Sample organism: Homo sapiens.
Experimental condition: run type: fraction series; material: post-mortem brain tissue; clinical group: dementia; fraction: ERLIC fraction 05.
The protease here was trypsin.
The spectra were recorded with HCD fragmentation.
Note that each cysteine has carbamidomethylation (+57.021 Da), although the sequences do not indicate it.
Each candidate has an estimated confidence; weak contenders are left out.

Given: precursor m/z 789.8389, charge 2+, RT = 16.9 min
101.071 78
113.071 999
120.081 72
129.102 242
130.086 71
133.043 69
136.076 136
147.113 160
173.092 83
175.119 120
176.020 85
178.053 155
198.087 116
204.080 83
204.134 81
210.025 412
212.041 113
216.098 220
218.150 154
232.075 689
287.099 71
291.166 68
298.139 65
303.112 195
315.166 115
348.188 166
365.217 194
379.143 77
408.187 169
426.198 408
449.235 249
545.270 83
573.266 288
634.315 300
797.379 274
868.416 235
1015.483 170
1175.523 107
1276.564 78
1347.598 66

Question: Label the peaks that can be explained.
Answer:
* 101.071 = Q immonium
* 120.081 = F immonium
* 129.102 = y1-H2O+
* 130.086 = y1-NH3+
* 133.043 = C(cam) immonium
* 136.076 = Y immonium
* 147.113 = y1+
* 173.092 = int(AT)
* 204.080 = a2+
* 204.134 = y2+
* 232.075 = b2+
* 291.166 = y3+
* 303.112 = b3+
* 348.188 = y4+
* 379.143 = int(CFA)
* 426.198 = y9-NH3++
* 449.235 = y5+
* 634.315 = y7+
* 797.379 = y8+
* 868.416 = y9+
* 1015.483 = y10+
* 1175.523 = y11+
* 1276.564 = y12+
* 1347.598 = y13+

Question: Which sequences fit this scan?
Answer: [Carbamyl]-GMATCFAYGQTGSGK [0.99]